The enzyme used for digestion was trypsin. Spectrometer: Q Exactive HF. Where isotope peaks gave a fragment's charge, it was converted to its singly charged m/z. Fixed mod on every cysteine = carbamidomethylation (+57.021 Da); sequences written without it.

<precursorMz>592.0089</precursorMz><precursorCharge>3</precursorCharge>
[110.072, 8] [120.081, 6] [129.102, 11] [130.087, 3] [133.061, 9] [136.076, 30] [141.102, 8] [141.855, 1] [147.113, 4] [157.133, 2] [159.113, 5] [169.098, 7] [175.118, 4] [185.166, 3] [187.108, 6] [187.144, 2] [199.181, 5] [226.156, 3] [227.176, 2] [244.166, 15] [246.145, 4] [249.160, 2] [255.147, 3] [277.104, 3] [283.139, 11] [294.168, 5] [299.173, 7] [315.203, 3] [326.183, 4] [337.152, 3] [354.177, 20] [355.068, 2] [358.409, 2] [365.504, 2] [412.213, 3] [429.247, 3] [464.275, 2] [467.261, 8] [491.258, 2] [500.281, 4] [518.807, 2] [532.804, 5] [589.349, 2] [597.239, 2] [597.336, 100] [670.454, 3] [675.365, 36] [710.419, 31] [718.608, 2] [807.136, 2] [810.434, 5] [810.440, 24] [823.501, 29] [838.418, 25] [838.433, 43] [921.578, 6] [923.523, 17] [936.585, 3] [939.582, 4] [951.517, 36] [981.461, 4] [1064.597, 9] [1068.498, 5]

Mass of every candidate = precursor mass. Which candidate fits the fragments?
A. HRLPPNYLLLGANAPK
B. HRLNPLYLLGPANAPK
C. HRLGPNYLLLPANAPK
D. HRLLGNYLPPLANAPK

C

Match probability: 0.99
Peak labels: y1 147.113, y2 244.166, y3 315.203, y4 429.247, y5 500.281, y6 597.336, y6^2+ 299.173, y7 710.419, y8 823.501, y9 936.585, b2 294.168, b4 464.275, b6 675.365, b7 838.433, b8 951.517, b9 1064.597, b9^2+ 532.804, b10^2+ 589.349, y1-H2O 129.102, y1-NH3 130.087, y2-H2O 226.156, y4-NH3 412.213, b8-H2O^2+ 467.261, a7 810.440, a8 923.523, int(PA-CO) 141.102, int(PA) 169.098, int(LL-CO) 199.181, int(LL) 227.176, int(PAN) 283.139, int(PANA) 354.177, H immonium 110.072, Y immonium 136.076